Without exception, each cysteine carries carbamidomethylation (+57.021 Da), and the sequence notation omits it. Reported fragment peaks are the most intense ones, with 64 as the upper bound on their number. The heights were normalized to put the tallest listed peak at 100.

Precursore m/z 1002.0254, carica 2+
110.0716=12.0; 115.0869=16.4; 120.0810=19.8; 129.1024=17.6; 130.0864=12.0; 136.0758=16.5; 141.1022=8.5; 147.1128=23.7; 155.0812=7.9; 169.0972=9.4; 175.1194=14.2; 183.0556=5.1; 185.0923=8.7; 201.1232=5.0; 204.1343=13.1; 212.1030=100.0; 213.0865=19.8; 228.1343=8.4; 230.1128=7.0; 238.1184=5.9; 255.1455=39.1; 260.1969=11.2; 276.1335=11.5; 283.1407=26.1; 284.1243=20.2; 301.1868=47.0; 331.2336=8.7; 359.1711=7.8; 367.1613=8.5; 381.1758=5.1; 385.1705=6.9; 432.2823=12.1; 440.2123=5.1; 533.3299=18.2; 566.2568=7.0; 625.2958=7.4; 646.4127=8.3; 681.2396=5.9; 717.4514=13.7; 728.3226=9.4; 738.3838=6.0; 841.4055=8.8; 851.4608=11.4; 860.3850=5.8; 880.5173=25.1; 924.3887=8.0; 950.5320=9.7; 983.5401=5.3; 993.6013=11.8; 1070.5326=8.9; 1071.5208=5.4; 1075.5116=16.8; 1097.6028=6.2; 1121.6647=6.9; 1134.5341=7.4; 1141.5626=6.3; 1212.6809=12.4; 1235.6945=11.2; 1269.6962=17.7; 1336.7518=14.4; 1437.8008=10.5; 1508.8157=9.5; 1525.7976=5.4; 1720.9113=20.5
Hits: {"GGPAPDATTNQIYALTTAIK": "99%"}
Modifications: none; Elemental formula: C88H143N23O30; Calculated mass: 2002.0371 Da; Backbone bonds with an ion: 15 of 19; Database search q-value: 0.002; Neutral mass: 2002.036 Da; Termini: one end was not made by the enzyme
Peak identities: b3 at 212.1030; a4 at 255.1455; b4 at 283.1407; y8 at 880.5173; y1 at 147.1128; y16 at 1720.9113; APD internal at 284.1243; PD internal at 213.0865; y5 at 533.3299; y1-H2O at 129.1024; immonium Y at 136.0758; y12 at 1336.7518; y7 at 717.4514; y4 at 432.2823; y1-NH3 at 130.0864; y9 at 993.6013; y11 at 1235.6945; y2 at 260.1969; y13 at 1437.8008; PA internal at 169.0972; PD-CO internal at 185.0923; y3 at 331.2336; PA-CO internal at 141.1022; y6 at 646.4127; GP internal at 155.0812; b7 at 566.2568; PDAT internal at 385.1705; y10 at 1121.6647; PAPD internal at 381.1758

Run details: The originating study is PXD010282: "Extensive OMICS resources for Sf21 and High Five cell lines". Species listed for the study: Spodoptera frugiperda and Trichoplusia ni. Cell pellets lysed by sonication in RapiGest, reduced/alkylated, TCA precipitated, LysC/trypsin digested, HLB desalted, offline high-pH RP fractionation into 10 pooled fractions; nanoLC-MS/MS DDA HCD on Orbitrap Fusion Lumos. The sample: strain: Sf21; material: cells; extract: tryptic peptides, high pH reversed-phase prefractionated; method: MaxQuant Andromeda peak list, HCD FTMS. The proteins had been digested by trypsin. Multiply charged fragments may be listed at their singly charged m/z, since the data were charge-deconvoluted.